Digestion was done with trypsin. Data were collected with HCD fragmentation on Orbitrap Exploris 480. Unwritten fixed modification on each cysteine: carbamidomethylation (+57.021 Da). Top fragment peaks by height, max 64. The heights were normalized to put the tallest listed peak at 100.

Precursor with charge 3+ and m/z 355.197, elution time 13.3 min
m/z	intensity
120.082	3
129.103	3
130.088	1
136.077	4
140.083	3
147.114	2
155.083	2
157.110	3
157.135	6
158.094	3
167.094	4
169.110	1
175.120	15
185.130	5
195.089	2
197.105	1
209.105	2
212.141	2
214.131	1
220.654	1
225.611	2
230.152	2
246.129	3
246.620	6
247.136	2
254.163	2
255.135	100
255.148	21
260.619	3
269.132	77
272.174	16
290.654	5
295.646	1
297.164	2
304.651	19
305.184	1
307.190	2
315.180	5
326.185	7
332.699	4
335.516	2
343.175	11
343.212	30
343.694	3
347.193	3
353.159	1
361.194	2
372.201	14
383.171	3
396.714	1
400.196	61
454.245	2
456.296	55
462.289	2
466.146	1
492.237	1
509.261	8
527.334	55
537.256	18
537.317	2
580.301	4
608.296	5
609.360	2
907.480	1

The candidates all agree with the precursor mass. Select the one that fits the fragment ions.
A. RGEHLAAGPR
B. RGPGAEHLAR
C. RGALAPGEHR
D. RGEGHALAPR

RGEGHALAPR (D). b and y ions that find a matching peak: 8 for A, 4 for B, 4 for C and 17 for D.

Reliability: firm, 99%
Labelled peaks: 157.11: y1-H2O, 157.14: internal AL-CO, 158.09: y1-NH3, 167.09: internal GH-CO, 175.12: y1, 185.13: internal AL, 195.09: internal GH, 197.11: b2-NH3, 209.11: internal HA, 214.13: b2, 254.16: y2-H2O, 255.15: y2-NH3, 260.62: b5-NH3^2, 269.13: b5^2, 272.17: y2, 295.65: b6-H2O^2, 304.65: b6^2, 315.18: a3, 326.19: y3-NH3, 332.70: y6^2, 343.18: b3, 343.21: y3, 361.19: b7^2, 372.20: a4, 383.17: b4-NH3, 396.71: b8^2, 400.20: b4, 454.25: y9^2, 456.30: y4, 509.26: a5, 527.33: y5, 537.26: b5, 580.30: a6, 608.30: b6, 907.48: y9